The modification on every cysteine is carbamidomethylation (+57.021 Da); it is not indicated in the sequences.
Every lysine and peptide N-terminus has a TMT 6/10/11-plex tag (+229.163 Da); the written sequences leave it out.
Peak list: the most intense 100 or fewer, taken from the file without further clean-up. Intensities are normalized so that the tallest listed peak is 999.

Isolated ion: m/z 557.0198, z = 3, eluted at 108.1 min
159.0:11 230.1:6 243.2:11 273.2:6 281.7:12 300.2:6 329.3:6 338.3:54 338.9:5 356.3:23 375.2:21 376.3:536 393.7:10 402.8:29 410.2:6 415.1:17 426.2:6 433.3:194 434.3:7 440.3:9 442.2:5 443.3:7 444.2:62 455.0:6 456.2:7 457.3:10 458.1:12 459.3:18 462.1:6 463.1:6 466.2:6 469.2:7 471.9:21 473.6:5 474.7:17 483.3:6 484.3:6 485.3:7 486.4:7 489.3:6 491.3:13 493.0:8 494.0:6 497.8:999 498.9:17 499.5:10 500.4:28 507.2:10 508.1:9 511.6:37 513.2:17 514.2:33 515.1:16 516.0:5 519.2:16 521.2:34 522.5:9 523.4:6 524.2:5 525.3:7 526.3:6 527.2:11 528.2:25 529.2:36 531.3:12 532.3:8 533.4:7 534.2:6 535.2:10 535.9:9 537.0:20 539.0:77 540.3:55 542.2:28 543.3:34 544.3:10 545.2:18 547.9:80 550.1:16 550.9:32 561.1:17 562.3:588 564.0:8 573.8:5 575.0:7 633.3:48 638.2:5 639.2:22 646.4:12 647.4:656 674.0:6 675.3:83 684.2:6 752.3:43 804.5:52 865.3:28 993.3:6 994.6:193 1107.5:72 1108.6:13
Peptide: PIAQLLELWK
Confidence in the match: near certain, 99%
Runners-up: none found
Modifications: only the fixed ones
Formula: C75[13C]8H135N15[15N]2O18
Calculated mass: 1668.0380 Da
Intensity explained: 73%
Bonds covered: 5 of 9
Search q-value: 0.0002
Observed mass: 1668.038 Da
Fragment ions: 497.8 = b_7++; 647.4 = b_9++; 562.3 = y_2+; 376.3 = y_1+; 433.3 = b_6++; 994.6 = b_7+; 675.3 = y_3+; 1107.5 = b_8+; 338.3 = y_3++; 804.5 = y_4+; 752.3 = b_5+; 402.8 = y_4++; 865.3 = b_6+; 1108.6 = b_8+ isotope

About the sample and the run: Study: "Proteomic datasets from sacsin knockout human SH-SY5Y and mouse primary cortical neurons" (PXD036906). Organism of origin: Mus musculus. The protease used was trypsin. Fragmented by CID. Fragments were measured at unit resolution, so match them within 0.5 m/z.